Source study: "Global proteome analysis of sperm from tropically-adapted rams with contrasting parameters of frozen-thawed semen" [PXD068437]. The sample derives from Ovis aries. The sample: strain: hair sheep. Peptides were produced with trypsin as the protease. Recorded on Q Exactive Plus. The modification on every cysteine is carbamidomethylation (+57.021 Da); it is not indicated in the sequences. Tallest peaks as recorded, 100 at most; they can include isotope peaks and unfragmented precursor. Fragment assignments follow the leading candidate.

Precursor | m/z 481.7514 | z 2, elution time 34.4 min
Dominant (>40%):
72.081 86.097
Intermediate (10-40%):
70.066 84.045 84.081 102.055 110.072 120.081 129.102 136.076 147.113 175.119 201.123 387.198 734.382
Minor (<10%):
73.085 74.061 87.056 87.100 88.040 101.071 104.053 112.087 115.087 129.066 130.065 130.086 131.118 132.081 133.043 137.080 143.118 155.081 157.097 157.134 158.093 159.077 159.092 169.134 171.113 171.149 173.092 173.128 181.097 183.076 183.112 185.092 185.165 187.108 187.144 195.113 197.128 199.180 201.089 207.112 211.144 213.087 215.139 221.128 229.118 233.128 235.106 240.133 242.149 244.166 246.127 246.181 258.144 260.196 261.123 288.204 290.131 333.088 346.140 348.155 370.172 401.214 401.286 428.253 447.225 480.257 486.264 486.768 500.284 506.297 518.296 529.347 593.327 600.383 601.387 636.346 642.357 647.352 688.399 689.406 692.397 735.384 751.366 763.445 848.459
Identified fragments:
  175.119 y1 +R
  387.198 y3 +PD
  500.284 y4 +I
  647.352 y5 +F
  734.382 y6 +S
  229.118 b2 +VE
  158.093 y1-NH3
  370.172 y3-NH3
  201.123 a2
  185.092 internal-PD-CO
  207.112 internal-SF-CO
  211.144 internal-IP
  213.087 internal-PD
  235.106 internal-SF
  70.066 P immonium
  72.081 V immonium
  84.045 E-H2O immonium
  86.097 L/I immonium
  88.040 D immonium
  102.055 E immonium
  112.087 R-NH3 immonium
  120.081 F immonium
  73.085 V immonium M+1
  87.100 L/I immonium M+1
  735.384 y6 M+1
First choice: VESFIPDR
Reliability: 95%
Mods: none
Theoretical neutral mass: 961.4869 Da
Mass error: +1.4 ppm
Intensity explained: 51%
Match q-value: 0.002
Source protein: Insulin like 6 (INSL6, A0AC11B8L6)
Location: 67-74
Species: Ovis aries